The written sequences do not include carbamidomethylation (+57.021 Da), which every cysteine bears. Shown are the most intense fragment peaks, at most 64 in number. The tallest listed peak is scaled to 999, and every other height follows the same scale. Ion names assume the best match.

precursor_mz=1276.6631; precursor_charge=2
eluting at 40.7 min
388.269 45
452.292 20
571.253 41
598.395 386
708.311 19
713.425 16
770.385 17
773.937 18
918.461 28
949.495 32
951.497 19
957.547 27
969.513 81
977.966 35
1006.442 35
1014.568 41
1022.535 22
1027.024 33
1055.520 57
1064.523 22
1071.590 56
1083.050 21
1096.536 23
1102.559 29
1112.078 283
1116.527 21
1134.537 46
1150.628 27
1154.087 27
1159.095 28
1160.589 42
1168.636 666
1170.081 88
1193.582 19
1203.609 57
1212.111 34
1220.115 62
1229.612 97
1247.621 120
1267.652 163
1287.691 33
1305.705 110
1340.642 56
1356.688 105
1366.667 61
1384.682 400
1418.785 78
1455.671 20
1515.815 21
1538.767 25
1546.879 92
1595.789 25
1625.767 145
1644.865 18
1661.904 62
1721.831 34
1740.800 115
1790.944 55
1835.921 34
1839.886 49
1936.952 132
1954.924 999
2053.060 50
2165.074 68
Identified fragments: y6 at 598.395, y7 +D at 713.425, y9 +PF at 957.547, y10 +G at 1014.568, y11 +G at 1071.590, y12 +P at 1168.636, y13 +H at 1305.705, y14 +L at 1418.785, y15 +K at 1546.879, y15++ at 773.937, y16 +D at 1661.904, y17 +E at 1790.944, y18++ +F at 969.513, y19 +D at 2053.060, y19++ at 1027.024, y21++ +GL at 1112.078, y23++ +TN(+0.98) at 1220.115, b9 at 1006.442, b10 +K at 1134.537, b11 +L at 1247.621, b12 +H at 1384.682, b14 +PG at 1538.767, b15 +G at 1595.789, b17 +PF at 1839.886, b18 +D at 1954.924, b18++ at 977.966, b20 +PL at 2165.074, b20++ at 1083.050, b23++ +GLA at 1203.609, y12-H2O at 1150.628, y13-H2O at 1287.691, y16-NH3 at 1644.865, y22-H2O++ at 1160.589, b10-H2O at 1116.527, b11-H2O at 1229.612, b12-H2O at 1366.667, b22-H2O++ at 1159.095, a12 at 1356.688, precursor-H2O++ at 1267.652, PLGLA internal at 452.292, PGGPFD internal at 571.253
Proposed peptide: ITN(+0.98)GLDFEDKLHPGGPFDPLGLAK, probability 0.98
Monoisotopic mass: 2551.2959 Da | Intensity explained: 82% | Backbone bonds with an ion: 17 of 23 | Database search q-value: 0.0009

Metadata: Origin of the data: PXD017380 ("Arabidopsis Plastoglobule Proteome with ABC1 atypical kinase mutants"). Origin (species): Arabidopsis thaliana. Enzyme used for proteolysis: trypsin. MS/MS acquired on Q Exactive.